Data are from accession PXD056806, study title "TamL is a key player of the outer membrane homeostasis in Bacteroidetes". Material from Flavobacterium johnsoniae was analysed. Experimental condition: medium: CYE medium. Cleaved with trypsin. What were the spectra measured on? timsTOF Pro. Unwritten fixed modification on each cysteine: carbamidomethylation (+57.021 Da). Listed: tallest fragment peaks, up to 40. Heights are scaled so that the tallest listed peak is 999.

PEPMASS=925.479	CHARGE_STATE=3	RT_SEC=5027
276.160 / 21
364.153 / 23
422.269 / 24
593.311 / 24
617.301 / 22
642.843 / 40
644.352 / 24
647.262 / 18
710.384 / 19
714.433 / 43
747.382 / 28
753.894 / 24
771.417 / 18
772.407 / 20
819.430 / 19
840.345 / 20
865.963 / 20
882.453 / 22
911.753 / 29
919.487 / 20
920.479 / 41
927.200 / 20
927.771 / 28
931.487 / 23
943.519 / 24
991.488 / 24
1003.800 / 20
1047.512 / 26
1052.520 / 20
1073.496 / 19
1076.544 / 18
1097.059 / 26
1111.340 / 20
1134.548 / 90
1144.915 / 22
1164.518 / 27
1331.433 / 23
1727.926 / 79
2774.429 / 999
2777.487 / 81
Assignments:
mz,ion
1047.512,y9
1134.548,y10
617.301,y11++
943.519,b8
593.311,b10++
642.843,b11++
771.417,b14++
1727.926,b16
1052.520,b20++
919.487,p-H2O+++
2774.429,p
Leading candidate: EKESELKVNQVGLSVSGGFDYFITK [90%]
Modifications: none
Formula: C125H196N30O41
Theoretical neutral mass: 2773.4174 Da
Share of listed intensity explained: 65%
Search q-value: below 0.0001
Residues whose order the peaks leave open: E1-V8, N9-Q10, G12-S14, G17-D20, Y21-K25